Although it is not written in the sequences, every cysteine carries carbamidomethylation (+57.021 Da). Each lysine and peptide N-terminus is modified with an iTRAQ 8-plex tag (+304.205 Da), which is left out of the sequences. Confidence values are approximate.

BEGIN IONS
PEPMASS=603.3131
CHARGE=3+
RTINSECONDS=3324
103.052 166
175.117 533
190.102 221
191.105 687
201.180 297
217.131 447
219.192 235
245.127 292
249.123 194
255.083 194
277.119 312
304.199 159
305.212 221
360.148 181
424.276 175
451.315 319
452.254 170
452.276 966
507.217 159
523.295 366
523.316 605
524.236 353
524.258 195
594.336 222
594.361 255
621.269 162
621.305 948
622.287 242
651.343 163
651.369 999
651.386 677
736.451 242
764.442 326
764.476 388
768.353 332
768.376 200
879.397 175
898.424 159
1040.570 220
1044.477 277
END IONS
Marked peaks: y1 +R = 175.12; y4 +FSD = 524.24; y5 +P = 621.31; y6 +F = 768.38; y8 +FE = 1044.48; b1 +F = 452.28; b2 +A = 523.32; b3 +A = 594.36; b4 +G = 651.37; b5 +L = 764.48; b7 +FE = 1040.57; y3-17 = 360.15; y4-17 = 507.22; y7-18 = 879.40; internal FP = 245.13; internal FE-28 = 249.12; internal FE = 277.12; intact tag = 305.21
Best hit: FAAGLFEFPFSDR
Conf.: 0.99
Close rivals: -
Mods: only the fixed ones
Formula: C80[13C]7H122N19[15N]O22
Calculated monoisotopic mass: 1806.9248 Da
Precursor error: -4.0 ppm
Cleavages seen: 9 of 12
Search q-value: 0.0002
Precursor neutral mass: 1806.917 Da
Order taken from the database: F6-E7, F10-D12

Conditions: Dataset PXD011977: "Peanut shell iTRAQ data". Source organism: Arachis hypogaea. Enzymatic digestion was performed using trypsin. Instrument: TripleTOF 5600.